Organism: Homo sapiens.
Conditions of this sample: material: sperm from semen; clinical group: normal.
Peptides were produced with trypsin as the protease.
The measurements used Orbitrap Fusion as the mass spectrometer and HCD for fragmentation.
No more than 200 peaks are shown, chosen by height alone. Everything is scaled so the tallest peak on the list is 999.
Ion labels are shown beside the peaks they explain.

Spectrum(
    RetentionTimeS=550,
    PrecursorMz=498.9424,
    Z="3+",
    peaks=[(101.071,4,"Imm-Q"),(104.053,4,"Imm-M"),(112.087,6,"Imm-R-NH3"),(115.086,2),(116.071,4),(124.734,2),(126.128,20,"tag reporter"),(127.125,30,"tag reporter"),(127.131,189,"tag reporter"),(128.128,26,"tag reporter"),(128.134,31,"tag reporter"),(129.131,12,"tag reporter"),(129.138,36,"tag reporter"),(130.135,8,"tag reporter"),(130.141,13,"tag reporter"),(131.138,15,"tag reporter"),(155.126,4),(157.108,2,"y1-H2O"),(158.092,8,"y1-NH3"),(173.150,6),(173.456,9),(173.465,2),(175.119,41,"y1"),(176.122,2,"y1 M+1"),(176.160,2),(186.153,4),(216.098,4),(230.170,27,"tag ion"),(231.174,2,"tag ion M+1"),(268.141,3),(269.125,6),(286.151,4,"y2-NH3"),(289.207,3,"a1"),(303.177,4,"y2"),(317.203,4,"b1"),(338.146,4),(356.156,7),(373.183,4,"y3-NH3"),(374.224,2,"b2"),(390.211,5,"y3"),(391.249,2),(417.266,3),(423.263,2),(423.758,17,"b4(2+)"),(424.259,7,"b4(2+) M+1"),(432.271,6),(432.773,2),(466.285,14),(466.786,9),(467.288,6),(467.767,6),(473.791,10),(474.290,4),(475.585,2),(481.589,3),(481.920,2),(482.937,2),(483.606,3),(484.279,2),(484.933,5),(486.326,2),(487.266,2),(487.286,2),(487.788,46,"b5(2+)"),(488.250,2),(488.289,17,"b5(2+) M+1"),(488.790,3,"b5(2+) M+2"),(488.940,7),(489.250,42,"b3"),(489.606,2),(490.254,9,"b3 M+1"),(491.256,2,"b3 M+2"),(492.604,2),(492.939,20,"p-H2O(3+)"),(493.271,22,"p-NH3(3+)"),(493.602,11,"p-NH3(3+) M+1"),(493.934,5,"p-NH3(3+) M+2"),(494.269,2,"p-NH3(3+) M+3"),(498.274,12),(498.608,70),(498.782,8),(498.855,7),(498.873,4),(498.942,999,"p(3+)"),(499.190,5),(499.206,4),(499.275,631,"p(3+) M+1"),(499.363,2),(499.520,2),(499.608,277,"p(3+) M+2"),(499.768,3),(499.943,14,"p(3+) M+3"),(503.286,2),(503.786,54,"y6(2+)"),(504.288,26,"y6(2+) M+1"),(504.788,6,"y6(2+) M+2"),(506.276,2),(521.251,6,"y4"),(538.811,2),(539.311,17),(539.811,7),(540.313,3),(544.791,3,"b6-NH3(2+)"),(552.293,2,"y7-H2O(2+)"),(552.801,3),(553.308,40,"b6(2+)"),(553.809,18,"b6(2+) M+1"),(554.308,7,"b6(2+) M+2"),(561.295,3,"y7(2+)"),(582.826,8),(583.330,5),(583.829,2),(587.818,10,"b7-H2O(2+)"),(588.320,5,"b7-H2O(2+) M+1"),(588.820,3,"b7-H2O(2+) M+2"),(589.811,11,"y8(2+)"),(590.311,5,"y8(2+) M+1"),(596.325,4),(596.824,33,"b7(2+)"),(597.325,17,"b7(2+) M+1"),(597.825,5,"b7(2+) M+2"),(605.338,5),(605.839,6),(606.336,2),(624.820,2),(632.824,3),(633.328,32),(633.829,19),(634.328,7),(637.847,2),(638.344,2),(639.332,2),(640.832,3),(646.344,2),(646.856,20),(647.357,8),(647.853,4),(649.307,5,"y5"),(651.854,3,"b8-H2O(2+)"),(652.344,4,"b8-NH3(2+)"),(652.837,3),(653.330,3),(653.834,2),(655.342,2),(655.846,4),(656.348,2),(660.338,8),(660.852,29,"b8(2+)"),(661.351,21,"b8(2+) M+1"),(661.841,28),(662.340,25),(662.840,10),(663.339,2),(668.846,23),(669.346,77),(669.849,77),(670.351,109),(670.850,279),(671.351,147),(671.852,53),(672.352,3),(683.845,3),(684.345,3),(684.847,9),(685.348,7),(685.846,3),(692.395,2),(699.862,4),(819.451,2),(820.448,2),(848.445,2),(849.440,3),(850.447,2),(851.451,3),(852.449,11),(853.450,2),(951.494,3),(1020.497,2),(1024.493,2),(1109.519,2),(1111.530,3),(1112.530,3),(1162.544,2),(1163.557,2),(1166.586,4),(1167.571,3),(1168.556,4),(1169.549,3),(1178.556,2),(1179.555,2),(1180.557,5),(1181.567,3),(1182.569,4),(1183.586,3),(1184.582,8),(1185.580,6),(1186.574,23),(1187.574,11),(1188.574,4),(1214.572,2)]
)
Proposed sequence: (tmt)-SGDK(tmt)QMSQR
Probability correct: 0.99
Modifications: a TMT 6/10/11-plex tag on the N-terminus and a TMT 6/10/11-plex tag on K4
Bonds covered: 8 of 8
Source protein: A-kinase anchor protein 4 (AKAP4, Q5JQC9)
Location: 312-320
Organism: Homo sapiens
Residues whose order the peaks leave open: none